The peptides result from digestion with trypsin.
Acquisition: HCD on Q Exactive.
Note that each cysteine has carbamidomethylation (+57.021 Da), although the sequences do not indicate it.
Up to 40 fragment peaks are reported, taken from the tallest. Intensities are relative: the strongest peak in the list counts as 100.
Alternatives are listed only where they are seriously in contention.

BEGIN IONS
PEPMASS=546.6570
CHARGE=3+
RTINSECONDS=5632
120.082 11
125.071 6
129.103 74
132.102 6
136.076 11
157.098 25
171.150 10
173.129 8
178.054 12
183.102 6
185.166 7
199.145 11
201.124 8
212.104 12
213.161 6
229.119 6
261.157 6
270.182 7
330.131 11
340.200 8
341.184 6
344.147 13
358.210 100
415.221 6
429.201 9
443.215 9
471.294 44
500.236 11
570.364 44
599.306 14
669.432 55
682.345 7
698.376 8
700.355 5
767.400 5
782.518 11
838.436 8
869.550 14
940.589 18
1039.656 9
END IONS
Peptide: GVIDDVVASIVVLPNK [firm, 99%]
PTMs: none
Elemental formula: C74H128N18O23
Bonds covered: 12 of 15
Ions assigned: y2 261.16 | y3 358.21 | y4 471.29 | y5 570.36 | y6 669.43 | y7 782.52 | y8 869.55 | y9 940.59 | y10 1039.66 | b2 157.10 | b3 270.18 | b5 500.24 | b6 599.31 | b7 698.38 | y3-H2O 340.20 | y3-NH3 341.18 | b9-H2O 838.44 | a2 129.10 | VV-CO internal 171.15 | SI-CO internal 173.13 | VI-CO internal 185.17 | VV internal 199.15 | SI internal 201.12 | PN internal 212.10 | VI internal 213.16 | ID internal 229.12 | DDV internal 330.13 | IDD internal 344.15 | DDVV internal 429.20 | VIDD internal 443.22